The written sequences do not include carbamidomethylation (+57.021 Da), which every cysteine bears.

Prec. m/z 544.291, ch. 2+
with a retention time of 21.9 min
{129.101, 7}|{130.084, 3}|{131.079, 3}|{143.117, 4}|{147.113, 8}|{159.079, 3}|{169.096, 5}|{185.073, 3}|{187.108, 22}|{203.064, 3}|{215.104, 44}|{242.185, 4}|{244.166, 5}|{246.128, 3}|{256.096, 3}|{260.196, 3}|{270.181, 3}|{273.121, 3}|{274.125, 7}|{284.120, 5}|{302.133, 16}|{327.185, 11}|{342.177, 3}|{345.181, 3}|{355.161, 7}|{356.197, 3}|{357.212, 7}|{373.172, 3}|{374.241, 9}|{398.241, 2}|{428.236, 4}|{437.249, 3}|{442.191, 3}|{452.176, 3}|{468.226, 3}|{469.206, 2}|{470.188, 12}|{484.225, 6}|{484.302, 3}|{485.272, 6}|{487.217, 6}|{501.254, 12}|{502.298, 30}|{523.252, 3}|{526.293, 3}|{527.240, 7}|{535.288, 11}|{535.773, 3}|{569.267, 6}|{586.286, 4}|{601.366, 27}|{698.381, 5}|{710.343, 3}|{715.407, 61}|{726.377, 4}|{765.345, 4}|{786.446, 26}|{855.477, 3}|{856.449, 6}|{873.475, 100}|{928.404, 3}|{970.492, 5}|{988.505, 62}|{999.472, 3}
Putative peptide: VDSANVQNLK
Est. probability: 0.99
Elemental formula: C45H78N14O17
Backbone bonds with an ion: 9 of 9
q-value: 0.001
Neutral mass: 1086.567 Da
Fragment ions:
{129.101, 7} y1-H2O|{130.084, 3} y1-NH3|{131.079, 3} unassigned|{143.117, 4} unassigned|{147.113, 8} y1|{159.079, 3} unassigned|{169.096, 5} unassigned|{185.073, 3} unassigned|{187.108, 22} a2|{203.064, 3} DS internal|{215.104, 44} b2|{242.185, 4} y2-H2O|{244.166, 5} unassigned|{246.128, 3} unassigned|{256.096, 3} unassigned|{260.196, 3} y2|{270.181, 3} unassigned|{273.121, 3} SAN internal|{274.125, 7} unassigned|{284.120, 5} b3-H2O|{302.133, 16} b3|{327.185, 11} unassigned|{342.177, 3} NVQ internal|{345.181, 3} unassigned|{355.161, 7} b4-H2O|{356.197, 3} unassigned|{357.212, 7} y3-NH3|{373.172, 3} b4|{374.241, 9} y3|{398.241, 2} unassigned|{428.236, 4} y8-H2O^2+|{437.249, 3} y8^2+|{442.191, 3} unassigned|{452.176, 3} unassigned|{468.226, 3} unassigned|{469.206, 2} b5-H2O|{470.188, 12} b5-NH3|{484.225, 6} unassigned|{484.302, 3} unassigned|{485.272, 6} y4-NH3|{487.217, 6} b5|{501.254, 12} unassigned|{502.298, 30} y4|{523.252, 3} unassigned|{526.293, 3} unassigned|{527.240, 7} unassigned|{535.288, 11} parent-H2O^2+|{535.773, 3} parent-NH3^2+|{569.267, 6} b6-NH3|{586.286, 4} b6|{601.366, 27} y5|{698.381, 5} y6-NH3|{710.343, 3} unassigned|{715.407, 61} y6|{726.377, 4} unassigned|{765.345, 4} unassigned|{786.446, 26} y7|{855.477, 3} y8-H2O|{856.449, 6} y8-NH3|{873.475, 100} y8|{928.404, 3} unassigned|{970.492, 5} y9-H2O|{988.505, 62} y9|{999.472, 3} unassigned

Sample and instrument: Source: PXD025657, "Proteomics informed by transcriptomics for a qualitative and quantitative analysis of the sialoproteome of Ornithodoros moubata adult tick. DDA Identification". The material is from Ornithodoros moubata. Sample details: material: saliva; time: adult. Cleavage enzyme: trypsin. Analysis was carried out on TripleTOF 6600.